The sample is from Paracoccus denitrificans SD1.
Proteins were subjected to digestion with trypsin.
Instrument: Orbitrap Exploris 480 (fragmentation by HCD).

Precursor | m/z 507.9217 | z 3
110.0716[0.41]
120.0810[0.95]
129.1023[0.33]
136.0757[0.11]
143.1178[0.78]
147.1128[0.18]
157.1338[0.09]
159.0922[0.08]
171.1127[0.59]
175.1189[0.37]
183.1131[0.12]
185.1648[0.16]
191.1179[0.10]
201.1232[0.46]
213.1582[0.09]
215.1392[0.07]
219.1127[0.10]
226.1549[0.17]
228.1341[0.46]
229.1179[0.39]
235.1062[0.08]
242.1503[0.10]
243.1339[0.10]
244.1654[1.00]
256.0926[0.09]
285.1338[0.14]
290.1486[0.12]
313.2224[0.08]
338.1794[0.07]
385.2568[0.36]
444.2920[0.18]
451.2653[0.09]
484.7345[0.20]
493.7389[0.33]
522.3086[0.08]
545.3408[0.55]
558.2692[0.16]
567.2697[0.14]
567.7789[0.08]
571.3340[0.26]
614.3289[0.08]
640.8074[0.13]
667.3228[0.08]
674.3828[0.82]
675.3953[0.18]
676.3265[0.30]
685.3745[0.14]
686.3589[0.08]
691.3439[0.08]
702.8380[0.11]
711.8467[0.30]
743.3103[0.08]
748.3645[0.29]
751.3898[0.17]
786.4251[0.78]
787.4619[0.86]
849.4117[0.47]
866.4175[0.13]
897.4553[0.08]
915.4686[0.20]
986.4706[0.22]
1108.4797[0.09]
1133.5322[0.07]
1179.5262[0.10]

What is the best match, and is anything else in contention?
VAAFFHTGGTTGMPK [99%]

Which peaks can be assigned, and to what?
- imm(H), 110.0716
- imm(F), 120.0810
- y1-H2O, 129.1023
- a2, 143.1178
- y1, 147.1128
- b2, 171.1127
- internal-AF-CO, 191.1179
- internal-AF, 219.1127
- y2-H2O, 226.1549
- b3, 242.1503
- y2, 244.1654
- internal-FH, 285.1338
- internal-AAF, 290.1486
- y10-H2O²⁺, 484.7345
- y10²⁺, 493.7389
- y11-H2O²⁺, 558.2692
- y11²⁺, 567.2697
- y12²⁺, 640.8074
- y13-H2O²⁺, 667.3228
- y13²⁺, 676.3265
- y7, 691.3439
- y14-H2O²⁺, 702.8380
- y14²⁺, 711.8467
- y8, 748.3645
- y9, 849.4117
- y10, 986.4706
- y11, 1133.5322

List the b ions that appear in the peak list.
b2 and b3.

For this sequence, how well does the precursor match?
A theoretical m/z of 507.9221 puts the error at -0.9 ppm.

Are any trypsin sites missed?
Missed sites: 0.

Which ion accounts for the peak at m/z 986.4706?
The m/z 986.4706 peak is y10, meaning the last 10 residues (HTGGTTGMPK), charge 1+.